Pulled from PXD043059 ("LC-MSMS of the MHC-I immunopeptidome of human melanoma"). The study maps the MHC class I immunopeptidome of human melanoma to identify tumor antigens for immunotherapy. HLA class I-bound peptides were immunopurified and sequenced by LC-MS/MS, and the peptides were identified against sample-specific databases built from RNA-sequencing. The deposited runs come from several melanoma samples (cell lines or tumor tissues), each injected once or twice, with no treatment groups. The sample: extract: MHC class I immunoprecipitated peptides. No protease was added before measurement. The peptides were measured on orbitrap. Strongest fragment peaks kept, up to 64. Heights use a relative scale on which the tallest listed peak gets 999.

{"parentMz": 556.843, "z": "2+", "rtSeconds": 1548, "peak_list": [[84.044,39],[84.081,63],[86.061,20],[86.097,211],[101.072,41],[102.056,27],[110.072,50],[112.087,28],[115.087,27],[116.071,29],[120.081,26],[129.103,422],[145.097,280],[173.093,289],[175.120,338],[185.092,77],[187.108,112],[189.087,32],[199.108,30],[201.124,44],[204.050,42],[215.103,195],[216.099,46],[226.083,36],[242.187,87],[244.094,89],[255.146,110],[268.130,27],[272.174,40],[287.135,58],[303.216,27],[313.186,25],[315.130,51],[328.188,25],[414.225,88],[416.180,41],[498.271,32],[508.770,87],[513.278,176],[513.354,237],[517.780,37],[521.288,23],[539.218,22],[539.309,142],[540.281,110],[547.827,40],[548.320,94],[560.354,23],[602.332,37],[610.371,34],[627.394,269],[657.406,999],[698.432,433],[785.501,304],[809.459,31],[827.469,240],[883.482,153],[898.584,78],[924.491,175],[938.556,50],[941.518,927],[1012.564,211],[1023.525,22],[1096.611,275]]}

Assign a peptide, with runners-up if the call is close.
DVIKPGTVKR - 0.99

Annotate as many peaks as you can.
imm(K-17) (84.081), imm(L/I) (86.097), imm(R-17) (112.087), y(1) (175.120), a(2) (187.108), b(2) (215.103), y(2) (303.216), b(3) (328.188), y(5) (560.354), y(6) (657.406), y(7) (785.501), y(8) (898.584)
Probably co-isolated: TANEANPLKR (2+), giving b(2) (173.093), b(3) (287.135), b(4) (416.180), y(4) (513.354), y(5) (627.394), y(6) (698.432), y(8) (941.518)